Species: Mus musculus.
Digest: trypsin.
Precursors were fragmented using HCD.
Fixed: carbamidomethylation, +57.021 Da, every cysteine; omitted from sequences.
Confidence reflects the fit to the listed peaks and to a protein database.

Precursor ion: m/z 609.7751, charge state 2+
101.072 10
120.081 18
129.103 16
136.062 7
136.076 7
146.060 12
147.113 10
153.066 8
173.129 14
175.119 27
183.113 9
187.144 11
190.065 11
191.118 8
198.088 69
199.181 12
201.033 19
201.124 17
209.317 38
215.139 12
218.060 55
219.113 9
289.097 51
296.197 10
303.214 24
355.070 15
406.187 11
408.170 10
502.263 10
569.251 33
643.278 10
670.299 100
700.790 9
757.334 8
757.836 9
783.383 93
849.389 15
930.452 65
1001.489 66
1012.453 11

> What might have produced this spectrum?
1. GCAFLTYCAR, probability 0.99

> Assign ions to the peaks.
120.081 = imm. F, 136.076 = imm. Y, 175.119 = y1, 187.144 = int(LT-CO), 190.065 = a2, 191.118 = int(AF-CO), 215.139 = int(LT), 218.060 = b2, 219.113 = int(AF), 289.097 = b3, 406.187 = y3, 569.251 = y4, 670.299 = y5, 783.383 = y6, 930.452 = y7, 1001.489 = y8

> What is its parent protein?
CUGBP Elav-like family member 3 (Celf3, Q8CIN6), residues 49 to 58 (other genes whose proteins hold it: 2).